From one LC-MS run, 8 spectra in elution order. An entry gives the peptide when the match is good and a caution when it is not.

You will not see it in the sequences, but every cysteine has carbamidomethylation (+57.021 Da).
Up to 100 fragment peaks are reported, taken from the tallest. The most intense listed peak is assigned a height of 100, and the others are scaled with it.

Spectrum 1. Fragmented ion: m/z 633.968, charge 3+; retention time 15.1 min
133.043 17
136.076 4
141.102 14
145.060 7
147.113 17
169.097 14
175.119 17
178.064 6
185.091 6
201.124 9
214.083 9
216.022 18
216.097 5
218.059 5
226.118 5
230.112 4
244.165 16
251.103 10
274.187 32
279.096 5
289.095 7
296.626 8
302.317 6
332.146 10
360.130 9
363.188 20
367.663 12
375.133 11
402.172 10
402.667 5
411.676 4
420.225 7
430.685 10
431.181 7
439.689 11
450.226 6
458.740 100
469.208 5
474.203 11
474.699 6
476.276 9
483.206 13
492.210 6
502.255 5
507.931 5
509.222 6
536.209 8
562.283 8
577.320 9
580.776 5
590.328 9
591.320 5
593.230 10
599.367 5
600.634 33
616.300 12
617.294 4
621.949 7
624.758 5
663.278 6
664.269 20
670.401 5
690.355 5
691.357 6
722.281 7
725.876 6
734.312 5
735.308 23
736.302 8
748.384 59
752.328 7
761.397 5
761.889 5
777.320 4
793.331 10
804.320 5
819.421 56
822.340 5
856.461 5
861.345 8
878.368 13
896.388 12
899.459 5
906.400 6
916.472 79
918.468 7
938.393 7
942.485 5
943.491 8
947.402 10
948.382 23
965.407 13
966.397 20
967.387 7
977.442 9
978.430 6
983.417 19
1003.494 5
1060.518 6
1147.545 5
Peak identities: 147.113 is y1 +K, 363.188 is y3 +SE, 476.276 is y4 +L, 577.320 is y5 +T, 691.357 is y6 +N, 748.384 is y7 +G, 819.421 is y8 +A, 916.472 is y9 +P, 458.740 is y9++, 1003.494 is y10 +S, 502.255 is y10++, 1060.518 is y11 +G, 1147.545 is y12 +S, 230.112 is b2 +QT, 752.328 is b8, 896.388 is b10 +SG, 983.417 is b11 +S, 492.210 is b11++, 899.459 is y9-NH3, 450.226 is y9-NH3++, 536.209 is b5-NH3, 593.230 is b6-NH3, 296.626 is b6-H2O++, 663.278 is b7-H2O, 664.269 is b7-NH3, 332.146 is b7-H2O++, 734.312 is b8-H2O, 735.308 is b8-NH3, 367.663 is b8-H2O++, 822.340 is b9-NH3, 411.676 is b9-NH3++, 878.368 is b10-H2O, 439.689 is b10-H2O++, 965.407 is b11-H2O, 966.397 is b11-NH3, 483.206 is b11-H2O++, 141.102 is internal PA-CO, 145.060 is internal SG, 169.097 is internal PA, 185.091 is internal SP, 201.124 is internal LS, 216.097 is internal NT, 226.118 is internal PAG
Top candidate: QTGEHGAASGSPAGNTLSEK as its M+1 isotope
Conf.: almost certain, 99%

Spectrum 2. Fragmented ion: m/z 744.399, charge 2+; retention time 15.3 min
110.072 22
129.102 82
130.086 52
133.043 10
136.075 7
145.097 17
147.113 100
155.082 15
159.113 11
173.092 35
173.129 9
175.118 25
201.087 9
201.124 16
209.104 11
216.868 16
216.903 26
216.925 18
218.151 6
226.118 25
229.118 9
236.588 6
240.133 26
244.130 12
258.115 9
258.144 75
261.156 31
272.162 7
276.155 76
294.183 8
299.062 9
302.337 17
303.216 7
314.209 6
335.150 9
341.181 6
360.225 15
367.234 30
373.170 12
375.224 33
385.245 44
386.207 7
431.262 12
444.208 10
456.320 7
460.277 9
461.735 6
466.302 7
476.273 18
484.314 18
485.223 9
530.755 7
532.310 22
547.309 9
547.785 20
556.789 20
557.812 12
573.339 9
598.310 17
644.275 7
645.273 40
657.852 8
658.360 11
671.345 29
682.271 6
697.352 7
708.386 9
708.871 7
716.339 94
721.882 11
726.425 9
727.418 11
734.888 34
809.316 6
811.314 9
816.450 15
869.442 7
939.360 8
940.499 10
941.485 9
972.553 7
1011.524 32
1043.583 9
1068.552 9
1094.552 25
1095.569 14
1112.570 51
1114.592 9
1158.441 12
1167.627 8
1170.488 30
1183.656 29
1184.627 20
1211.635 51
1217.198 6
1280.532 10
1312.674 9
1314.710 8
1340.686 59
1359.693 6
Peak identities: 147.113 is y1 +K, 276.155 is y2 +E, 375.224 is y3 +V, 476.273 is y4 +T, 547.309 is y5 +A, 816.450 is y8 +PTA, 972.553 is y9 +R, 1043.583 is y10 +A, 557.812 is y11++ +A, 1314.710 is y13 +AE, 657.852 is y13++, 708.386 is y14++ +T, 173.092 is b2 +AT, 244.130 is b3 +A, 373.170 is b4 +E, 444.208 is b5 +A, 671.345 is b7 +AR, 869.442 is b9 +PT, 940.499 is b10 +A, 1011.524 is b11 +A, 1112.570 is b12 +T, 556.789 is b12++, 1211.635 is b13 +V, 1340.686 is b14 +E, 129.102 is y1-H2O, 130.086 is y1-NH3, 258.144 is y2-H2O, 155.082 is b2-H2O, 226.118 is b3-H2O, 461.735 is b10-H2O++, 1094.552 is b12-H2O, 547.785 is b12-H2O++, 145.097 is a2, 734.888 is prec-H2O++, 173.129 is internal TV-CO, 201.087 is internal AE, 201.124 is internal TV, 229.118 is internal VE, 272.162 is internal ATV, 341.181 is internal PTAA, 658.360 is y13++ M+1
Top candidate: ATAEAARPTAATVEK as its M+1 isotope
Conf.: almost certain, 99%

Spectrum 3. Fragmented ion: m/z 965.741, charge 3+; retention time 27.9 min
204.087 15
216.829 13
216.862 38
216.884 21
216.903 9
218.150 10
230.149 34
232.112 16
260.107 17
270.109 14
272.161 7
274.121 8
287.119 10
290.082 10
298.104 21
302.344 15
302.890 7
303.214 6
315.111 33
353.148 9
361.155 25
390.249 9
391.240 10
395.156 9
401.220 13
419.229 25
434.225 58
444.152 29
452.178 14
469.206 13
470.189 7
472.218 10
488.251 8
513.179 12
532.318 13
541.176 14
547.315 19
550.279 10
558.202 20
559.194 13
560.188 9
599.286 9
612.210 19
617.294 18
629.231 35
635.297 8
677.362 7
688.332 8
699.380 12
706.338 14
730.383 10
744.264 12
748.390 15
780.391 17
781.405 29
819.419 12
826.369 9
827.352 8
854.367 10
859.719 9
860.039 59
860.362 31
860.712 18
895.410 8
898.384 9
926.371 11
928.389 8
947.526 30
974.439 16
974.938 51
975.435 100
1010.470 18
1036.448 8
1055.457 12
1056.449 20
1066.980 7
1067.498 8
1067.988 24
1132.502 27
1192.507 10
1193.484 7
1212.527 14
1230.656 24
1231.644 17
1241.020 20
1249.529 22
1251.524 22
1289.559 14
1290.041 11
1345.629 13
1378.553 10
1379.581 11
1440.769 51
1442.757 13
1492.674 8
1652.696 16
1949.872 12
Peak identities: 303.214 is y2 +KR, 390.249 is y3 +S, 550.279 is y4 +C, 780.391 is y6 +MV, 895.410 is y7 +D, 1055.457 is y8 +C, 1192.507 is y9 +H, 1249.529 is y10 +G, 1378.553 is y11 +Q(+0.98), 974.938 is y16++, 1010.470 is y17++ +A, 1067.988 is y18++ +D, 1132.502 is y19++ +E, 1212.527 is y20++ +C, 1241.020 is y21++ +G, 1289.559 is y22++ +P, 470.189 is b5, 298.104 is b3-H2O, 395.156 is b4-H2O, 452.178 is b5-H2O, 612.210 is b6-H2O, 975.435 is y16++ M+1
Top candidate: EADPGCEDAPTVCLQ(+0.98)GHCDMVCSKR as its M+2 isotope
Conf.: more likely than not, 70%
Lower-ranked matches: EADPGCEDAPTVCLQGHCDMVCSKR as its M+3 isotope - less likely, 20%
Deamidation and a 13C precursor both add about 1 Da.

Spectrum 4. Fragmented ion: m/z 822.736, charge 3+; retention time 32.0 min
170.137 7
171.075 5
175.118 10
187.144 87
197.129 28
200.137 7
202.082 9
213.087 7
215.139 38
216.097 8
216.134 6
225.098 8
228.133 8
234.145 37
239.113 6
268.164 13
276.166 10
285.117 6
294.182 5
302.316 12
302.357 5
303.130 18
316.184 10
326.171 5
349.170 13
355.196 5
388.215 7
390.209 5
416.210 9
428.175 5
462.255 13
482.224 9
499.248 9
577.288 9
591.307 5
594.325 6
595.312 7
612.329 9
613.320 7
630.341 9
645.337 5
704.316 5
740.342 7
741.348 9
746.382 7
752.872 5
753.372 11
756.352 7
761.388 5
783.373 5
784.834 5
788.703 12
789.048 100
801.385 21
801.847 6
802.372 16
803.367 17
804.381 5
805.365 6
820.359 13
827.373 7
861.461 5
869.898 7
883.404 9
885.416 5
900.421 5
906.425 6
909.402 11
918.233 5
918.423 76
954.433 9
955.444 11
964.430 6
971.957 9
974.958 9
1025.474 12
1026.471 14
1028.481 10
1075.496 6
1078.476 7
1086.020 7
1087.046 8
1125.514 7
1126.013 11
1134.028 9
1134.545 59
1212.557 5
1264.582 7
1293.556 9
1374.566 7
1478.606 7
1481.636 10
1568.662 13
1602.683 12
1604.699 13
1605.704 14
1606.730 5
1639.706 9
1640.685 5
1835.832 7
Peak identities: 234.145 is y2 +SK, 349.170 is y3 +D, 462.255 is y4 +I, 577.288 is y5 +D, 740.342 is y6 +Y, 827.373 is y7 +S, 964.430 is y8 +H, 1078.476 is y9 +N, 1293.556 is y11 +SQ, 1481.636 is y13 +ST, 1568.662 is y14 +S, 784.834 is y14++, 1639.706 is y15 +A, 820.359 is y15++, 869.898 is y16++ +V, 1835.832 is y17 +P, 918.423 is y17++, 974.958 is y18++ +L, 1075.496 is y20++ +SN, 1126.013 is y21++ +T, 215.139 is b2 +TL, 316.184 is b3 +T, 630.341 is b6 +SNL, 216.134 is y2-H2O, 909.402 is y17-H2O++, 197.129 is b2-H2O, 499.248 is b5-H2O, 612.329 is b6-H2O, 613.320 is b6-NH3, 187.144 is a2, 200.137 is internal NL-CO, 202.082 is internal SN, 216.097 is internal SQ, 225.098 is internal HS, 228.133 is internal NL, 268.164 is internal PVA, 285.117 is internal TSN-H2O, 303.130 is internal TSN, 355.196 is internal PVAS, 416.210 is internal LTSN, 741.348 is y6 M+1
Top candidate: TLTSNLPVASSTSQNHSYDIDSK as its M+1 isotope
Conf.: almost certain, 99%

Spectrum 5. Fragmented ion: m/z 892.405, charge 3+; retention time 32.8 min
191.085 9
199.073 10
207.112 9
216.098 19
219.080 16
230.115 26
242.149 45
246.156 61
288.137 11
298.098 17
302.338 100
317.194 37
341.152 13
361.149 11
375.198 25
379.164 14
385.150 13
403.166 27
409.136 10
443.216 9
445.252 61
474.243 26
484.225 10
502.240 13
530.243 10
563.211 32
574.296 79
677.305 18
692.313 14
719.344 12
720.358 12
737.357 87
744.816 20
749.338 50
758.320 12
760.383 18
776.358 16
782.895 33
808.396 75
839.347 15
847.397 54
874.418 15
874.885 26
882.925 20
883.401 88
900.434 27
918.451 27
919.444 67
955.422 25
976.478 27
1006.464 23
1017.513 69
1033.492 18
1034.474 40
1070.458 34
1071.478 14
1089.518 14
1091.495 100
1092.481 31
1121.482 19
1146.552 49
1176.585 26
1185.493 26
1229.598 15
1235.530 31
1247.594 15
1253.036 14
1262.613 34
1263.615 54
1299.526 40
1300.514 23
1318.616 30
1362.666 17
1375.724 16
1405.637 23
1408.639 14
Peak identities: 246.156 is y2 +AR, 317.194 is y3 +A, 445.252 is y4 +Q, 574.296 is y5 +E, 737.357 is y6 +Y, 808.396 is y7 +A, 955.422 is y8 +M(+15.99), 1070.458 is y9 +D, 1185.493 is y10 +D, 1299.526 is y11 +N, 242.149 is b3 +AVA, 760.383 is b7, 847.397 is b8 +S, 918.451 is b9 +A, 1017.513 is b10 +V, 1146.552 is b11 +E, 1247.594 is b12 +T, 719.344 is y6-H2O, 1006.464 is y9-CH4SO, 1121.482 is y10-CH4SO, 1235.530 is y11-CH4SO, 900.434 is b9-H2O, 1229.598 is b12-H2O
Top candidate: AVAYAFHSAVETQNDDM(+15.99)AYEQAAR as its M+1 isotope
Conf.: highly likely, 95%

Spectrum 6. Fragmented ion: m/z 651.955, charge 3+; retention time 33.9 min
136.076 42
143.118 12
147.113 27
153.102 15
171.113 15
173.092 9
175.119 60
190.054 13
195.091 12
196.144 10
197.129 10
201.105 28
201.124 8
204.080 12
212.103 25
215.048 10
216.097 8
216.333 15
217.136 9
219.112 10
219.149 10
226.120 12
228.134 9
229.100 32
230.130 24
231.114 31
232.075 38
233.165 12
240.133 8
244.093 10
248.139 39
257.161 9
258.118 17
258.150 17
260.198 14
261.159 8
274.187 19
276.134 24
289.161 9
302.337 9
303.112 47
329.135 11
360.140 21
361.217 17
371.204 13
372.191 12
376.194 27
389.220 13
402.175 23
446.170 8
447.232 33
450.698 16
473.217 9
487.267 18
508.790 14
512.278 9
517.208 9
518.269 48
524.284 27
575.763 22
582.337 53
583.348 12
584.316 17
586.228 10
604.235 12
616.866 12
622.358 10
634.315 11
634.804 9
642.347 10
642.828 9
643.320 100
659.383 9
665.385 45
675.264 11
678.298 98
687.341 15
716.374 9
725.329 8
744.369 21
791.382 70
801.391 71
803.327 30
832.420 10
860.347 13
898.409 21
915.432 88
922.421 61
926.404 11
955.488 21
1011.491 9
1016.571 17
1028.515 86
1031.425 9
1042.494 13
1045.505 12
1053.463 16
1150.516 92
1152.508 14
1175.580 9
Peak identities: 175.119 is y1 +R, 289.161 is y2 +N, 376.194 is y3 +S, 447.232 is y4 +A, 518.269 is y5 +A, 678.298 is y6 +C, 791.382 is y7 +L, 922.421 is y8 +M, 1053.463 is y9 +M, 1150.516 is y10 +P, 575.763 is y10++, 232.075 is b2 +AC, 303.112 is b3 +A, 402.175 is b4 +V, 517.208 is b5 +D, 604.235 is b6 +S, 803.327 is b8 +AQ, 1031.425 is b10 +PM, 586.228 is b6-H2O, 204.080 is a2, 360.140 is internal PMM, 446.170 is internal CAVD
Top candidate: ACAVDSAQPMMLCAASNR as its M+1 isotope
Conf.: almost certain, 99%

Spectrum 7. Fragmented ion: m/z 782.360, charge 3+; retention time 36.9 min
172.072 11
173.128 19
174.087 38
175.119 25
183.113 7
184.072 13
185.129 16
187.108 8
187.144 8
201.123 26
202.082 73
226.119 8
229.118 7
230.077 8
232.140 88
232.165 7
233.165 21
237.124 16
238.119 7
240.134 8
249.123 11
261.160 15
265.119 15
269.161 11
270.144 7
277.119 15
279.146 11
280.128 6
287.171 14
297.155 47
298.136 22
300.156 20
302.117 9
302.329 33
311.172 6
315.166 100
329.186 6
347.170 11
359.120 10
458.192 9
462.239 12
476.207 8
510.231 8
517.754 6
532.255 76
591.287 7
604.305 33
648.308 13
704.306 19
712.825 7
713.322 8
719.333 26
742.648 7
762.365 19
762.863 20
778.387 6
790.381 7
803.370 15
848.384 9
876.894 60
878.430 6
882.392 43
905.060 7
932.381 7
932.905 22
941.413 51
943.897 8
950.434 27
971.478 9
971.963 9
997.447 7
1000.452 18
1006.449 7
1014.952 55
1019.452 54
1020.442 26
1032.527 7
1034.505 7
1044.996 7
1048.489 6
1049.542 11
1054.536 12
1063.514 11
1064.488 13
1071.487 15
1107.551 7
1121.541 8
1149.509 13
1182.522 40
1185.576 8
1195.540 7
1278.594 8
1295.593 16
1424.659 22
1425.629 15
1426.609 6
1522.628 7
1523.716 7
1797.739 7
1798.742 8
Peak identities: 175.119 is y1 +R, 232.140 is y2 +G, 347.170 is y3 +D, 174.087 is y3++, 476.207 is y4 +E, 604.305 is y5 +K, 719.333 is y6 +D, 882.392 is y7 +Y, 1019.452 is y8 +H, 510.231 is y8++, 1182.522 is y9 +Y, 1295.593 is y10 +L, 1424.659 is y11 +E, 712.825 is y11++, 1523.716 is y12 +V, 762.365 is y12++, 848.384 is y14++ +GD, 876.894 is y15++ +G, 941.413 is y16++ +E, 1014.952 is y17++ +F, 1071.487 is y18++ +L, 202.082 is b2 +NS, 315.166 is b3 +L, 462.239 is b4 +F, 648.308 is b6 +EG, 458.192 is y4-H2O, 1278.594 is y10-NH3, 704.306 is y11-NH3++, 932.905 is y16-NH3++, 1006.449 is y17-NH3++, 184.072 is b2-H2O, 297.155 is b3-H2O, 298.136 is b3-NH3, 287.171 is a3, 173.128 is internal SL-CO, 183.113 is internal SL-H2O, 201.123 is internal SL, 229.118 is internal VE, 230.077 is internal GGD, 233.165 is internal LF-CO, 249.123 is internal FE-CO, 261.160 is internal LF, 277.119 is internal FE, 359.120 is internal EGGD, 713.322 is y11++ M+1, 762.863 is y12++ M+1
Top candidate: NSLFEGGDVELYHYDKEDGR as its M+2 isotope
Conf.: almost certain, 99%

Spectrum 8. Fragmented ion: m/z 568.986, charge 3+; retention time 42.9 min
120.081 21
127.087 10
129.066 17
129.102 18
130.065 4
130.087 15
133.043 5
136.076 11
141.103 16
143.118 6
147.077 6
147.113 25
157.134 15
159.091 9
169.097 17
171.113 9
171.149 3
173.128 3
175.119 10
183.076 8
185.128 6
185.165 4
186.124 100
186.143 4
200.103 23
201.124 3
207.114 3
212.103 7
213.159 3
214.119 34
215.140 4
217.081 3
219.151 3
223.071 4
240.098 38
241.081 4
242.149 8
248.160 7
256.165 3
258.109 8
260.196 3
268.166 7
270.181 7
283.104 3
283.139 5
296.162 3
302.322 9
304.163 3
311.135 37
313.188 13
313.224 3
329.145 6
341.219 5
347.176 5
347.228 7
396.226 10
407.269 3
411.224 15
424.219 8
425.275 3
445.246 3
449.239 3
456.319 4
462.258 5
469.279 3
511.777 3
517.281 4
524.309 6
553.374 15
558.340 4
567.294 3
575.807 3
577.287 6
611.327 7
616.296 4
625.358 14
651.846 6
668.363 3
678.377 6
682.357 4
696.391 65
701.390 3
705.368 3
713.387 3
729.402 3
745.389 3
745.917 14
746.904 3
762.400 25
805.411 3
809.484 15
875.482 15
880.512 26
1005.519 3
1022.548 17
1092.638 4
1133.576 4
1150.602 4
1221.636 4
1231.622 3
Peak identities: 147.113 is y1 +K, 260.196 is y2 +I, 347.228 is y3 +S, 462.258 is y4 +D, 577.287 is y5 +D, 705.368 is y6 +K, 762.400 is y7 +G, 875.482 is y8 +I, 1022.548 is y9 +F, 511.777 is y9++, 1150.602 is y10 +Q, 575.807 is y10++, 1221.636 is y11 +A, 611.327 is y11++, 696.391 is y13++ +GL, 745.917 is y14++ +V, 214.119 is b2 +NV, 313.188 is b3 +V, 129.102 is y1-H2O, 130.087 is y1-NH3, 1005.519 is y9-NH3, 1133.576 is y10-NH3, 567.294 is y10-NH3++, 296.162 is b3-NH3, 186.124 is a2, 143.118 is internal GL-CO, 157.134 is internal LA-CO, 171.113 is internal GL, 173.128 is internal SI-CO, 185.128 is internal LA, 200.103 is internal AQ, 201.124 is internal SI, 242.149 is internal GLA, 256.165 is internal VVG, 270.181 is internal VGL, 341.219 is internal VGLA, 120.081 is F immonium
Top candidate: NVVGLAQFIGKDDSIK as its M+1 isotope
Conf.: almost certain, 99%

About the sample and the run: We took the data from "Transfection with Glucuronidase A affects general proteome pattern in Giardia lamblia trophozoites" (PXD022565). The sample derives from Giardia duodenalis assemblage B. Conditions of this sample: strain: WBC6; material: trophozoites; genotype: wild type (untransfected); medium: modified TYI-S-33. Digestion protease: trypsin. Acquired on Q Exactive HF with HCD.